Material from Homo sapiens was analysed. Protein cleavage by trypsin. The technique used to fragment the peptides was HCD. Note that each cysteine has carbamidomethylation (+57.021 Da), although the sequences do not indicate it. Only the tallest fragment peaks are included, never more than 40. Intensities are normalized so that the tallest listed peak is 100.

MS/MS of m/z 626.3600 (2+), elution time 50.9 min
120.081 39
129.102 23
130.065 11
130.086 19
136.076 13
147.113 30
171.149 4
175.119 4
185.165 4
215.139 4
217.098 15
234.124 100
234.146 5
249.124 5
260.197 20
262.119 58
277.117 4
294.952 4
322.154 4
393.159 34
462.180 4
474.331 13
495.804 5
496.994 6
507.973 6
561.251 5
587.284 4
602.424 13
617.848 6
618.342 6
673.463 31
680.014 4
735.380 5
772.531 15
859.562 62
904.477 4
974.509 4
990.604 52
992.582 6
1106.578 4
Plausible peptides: {"NFMSVAKTILK": "99%"}
Calculated mass: 1250.7057 Da
Mass error: -0.2 ppm
Residues the ladder does not order: N1-F2, T8-I9
Fragment ions:
120.081 39 imm F
129.102 23 y1-H2O
130.065 11 n/a
130.086 19 y1-NH3
136.076 13 n/a
147.113 30 y1
171.149 4 n/a
175.119 4 n/a
185.165 4 n/a
215.139 4 internal TI
217.098 15 n/a
234.124 100 a2
234.146 5 n/a
249.124 5 n/a
260.197 20 y2
262.119 58 b2
277.117 4 n/a
294.952 4 n/a
322.154 4 n/a
393.159 34 b3
462.180 4 b4-H2O
474.331 13 y4
495.804 5 y9(2+)
496.994 6 n/a
507.973 6 n/a
561.251 5 b5-H2O
587.284 4 n/a
602.424 13 y5
617.848 6 p-NH3(2+)
618.342 6 n/a
673.463 31 y6
680.014 4 n/a
735.380 5 n/a
772.531 15 y7
859.562 62 y8
904.477 4 n/a
974.509 4 b9-H2O
990.604 52 y9
992.582 6 n/a
1106.578 4 n/a